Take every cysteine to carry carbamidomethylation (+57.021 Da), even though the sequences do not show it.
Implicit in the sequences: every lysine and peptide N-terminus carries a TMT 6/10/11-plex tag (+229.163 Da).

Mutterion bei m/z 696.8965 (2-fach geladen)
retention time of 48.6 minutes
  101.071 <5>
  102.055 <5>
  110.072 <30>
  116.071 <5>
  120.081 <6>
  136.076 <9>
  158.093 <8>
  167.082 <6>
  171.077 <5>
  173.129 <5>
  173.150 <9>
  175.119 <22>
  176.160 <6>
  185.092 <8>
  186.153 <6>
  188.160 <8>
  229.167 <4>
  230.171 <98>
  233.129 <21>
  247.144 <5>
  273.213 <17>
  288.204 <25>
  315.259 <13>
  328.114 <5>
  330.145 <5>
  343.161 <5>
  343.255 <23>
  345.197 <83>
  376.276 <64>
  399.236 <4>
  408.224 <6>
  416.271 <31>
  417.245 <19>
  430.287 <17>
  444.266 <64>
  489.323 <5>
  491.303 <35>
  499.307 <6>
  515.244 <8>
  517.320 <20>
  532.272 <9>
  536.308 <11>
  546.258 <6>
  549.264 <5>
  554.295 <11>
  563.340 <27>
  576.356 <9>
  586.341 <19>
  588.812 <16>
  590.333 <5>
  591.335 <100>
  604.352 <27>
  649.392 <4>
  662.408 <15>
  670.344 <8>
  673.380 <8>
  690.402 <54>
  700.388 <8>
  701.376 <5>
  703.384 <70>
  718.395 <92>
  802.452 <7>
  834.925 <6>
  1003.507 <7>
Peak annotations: 376.276 -> y1 +K, 491.303 -> y2 +D, 703.384 -> y4 +PD, 802.452 -> y5 +V, 345.197 -> b1 +D, 444.266 -> b2 +V, 591.335 -> b3 +F, 690.402 -> b4 +V, 416.271 -> a2, 563.340 -> a3, 662.408 -> a4, 247.144 -> int VF, 328.114 -> int PDD, 120.081 -> Imm-F, 230.171 -> cleaved tag
Top hit: DVFVPDDK
Confidence: high, 99%
Elemental formula: C58[13C]8H103N11[15N]2O19
Mass error: +5.9 ppm
Matched intensity: 53%
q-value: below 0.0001
Observed mass: 1391.778 Da
Residues the ladder does not order: P5-D6

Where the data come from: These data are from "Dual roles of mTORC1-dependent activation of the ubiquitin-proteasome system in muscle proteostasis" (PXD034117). The sample originates from Mus musculus. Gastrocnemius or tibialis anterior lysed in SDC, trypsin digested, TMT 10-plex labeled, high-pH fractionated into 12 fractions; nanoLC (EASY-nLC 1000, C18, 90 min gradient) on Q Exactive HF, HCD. Peptides were generated by digestion with trypsin. MS/MS acquired on Q Exactive HF.